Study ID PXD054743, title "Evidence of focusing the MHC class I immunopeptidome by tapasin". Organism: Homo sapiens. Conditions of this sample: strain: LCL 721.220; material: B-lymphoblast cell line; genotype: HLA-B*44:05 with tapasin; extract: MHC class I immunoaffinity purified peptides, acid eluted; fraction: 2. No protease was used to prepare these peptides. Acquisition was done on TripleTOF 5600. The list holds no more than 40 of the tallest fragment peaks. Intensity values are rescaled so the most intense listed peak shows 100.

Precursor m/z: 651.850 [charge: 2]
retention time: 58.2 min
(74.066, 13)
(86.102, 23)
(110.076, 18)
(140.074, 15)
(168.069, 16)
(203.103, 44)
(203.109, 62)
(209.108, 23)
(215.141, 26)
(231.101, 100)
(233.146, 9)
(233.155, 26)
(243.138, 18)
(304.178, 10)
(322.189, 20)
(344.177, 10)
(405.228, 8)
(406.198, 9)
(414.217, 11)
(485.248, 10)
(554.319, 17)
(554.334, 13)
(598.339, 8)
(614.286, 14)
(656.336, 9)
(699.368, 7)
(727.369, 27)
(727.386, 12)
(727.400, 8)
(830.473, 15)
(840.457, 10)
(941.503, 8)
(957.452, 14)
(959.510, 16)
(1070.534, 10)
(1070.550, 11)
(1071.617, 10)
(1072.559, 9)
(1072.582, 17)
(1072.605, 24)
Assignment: TELEYIHALTL
Assignment confidence: 99%
Mods: none | Chemical formula: C60H95N13O19 | Cleavages seen: 6 of 10 | From protein: Exocyst complex component 4 (EXOC4, Q96A65) | Protein's organism: Homo sapiens | Stretches of unproven order: T1-E2, Y5-I6, H7-A8, T10-L11
Peak assignments: y2+ (233.146), y5+ (554.334), y7+ (830.473), y8+ (959.510), y9+ (1072.605), b2+ (231.101), b3+ (344.177), b8+ (957.452), b9+ (1070.550), y2-H2O+ (215.141), y8-H2O+ (941.503), a2+ (203.103), int LEY (406.198), int YIHA (485.248)